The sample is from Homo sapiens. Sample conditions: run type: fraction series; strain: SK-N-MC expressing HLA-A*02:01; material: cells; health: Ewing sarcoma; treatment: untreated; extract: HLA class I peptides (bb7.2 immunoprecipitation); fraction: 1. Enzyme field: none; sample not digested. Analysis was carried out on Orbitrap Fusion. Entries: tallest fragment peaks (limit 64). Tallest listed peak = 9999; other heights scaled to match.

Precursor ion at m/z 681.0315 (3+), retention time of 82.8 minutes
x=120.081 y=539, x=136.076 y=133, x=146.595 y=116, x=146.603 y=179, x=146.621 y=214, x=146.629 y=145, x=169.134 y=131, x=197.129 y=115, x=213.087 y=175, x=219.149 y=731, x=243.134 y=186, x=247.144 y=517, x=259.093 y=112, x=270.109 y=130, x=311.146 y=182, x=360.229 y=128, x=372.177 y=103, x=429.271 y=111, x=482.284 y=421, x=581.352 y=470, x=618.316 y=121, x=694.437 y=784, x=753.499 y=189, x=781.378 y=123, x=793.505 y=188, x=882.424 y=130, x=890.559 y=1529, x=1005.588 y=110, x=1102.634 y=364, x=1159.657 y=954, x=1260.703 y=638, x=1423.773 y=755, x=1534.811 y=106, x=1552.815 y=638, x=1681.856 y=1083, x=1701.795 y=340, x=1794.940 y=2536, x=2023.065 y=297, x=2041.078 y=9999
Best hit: FVIEEYTGPDPVLVGRLH, 0.99
Measured neutral mass: 2040.073 Da
Assigned peaks:
120.08 → Imm-F
136.08 → Imm-Y
169.13 → internal PV-CO
197.13 → internal PV
213.09 → internal PD
219.15 → a2+
243.13 → internal IE
247.14 → b2+
259.09 → internal EE
270.11 → internal GPD
360.23 → b3+
372.18 → internal IEE
482.28 → y4+
581.35 → y5+
618.32 → b5+
694.44 → y6+
781.38 → b6+
793.51 → y7+
882.42 → b7+
890.56 → y8+
1005.59 → y9+
1102.63 → y10+
1159.66 → y11+
1260.70 → y12+
1423.77 → y13+
1534.81 → y14-H2O+
1552.82 → y14+
1681.86 → y15+
1794.94 → y16+
2041.08 → precursor+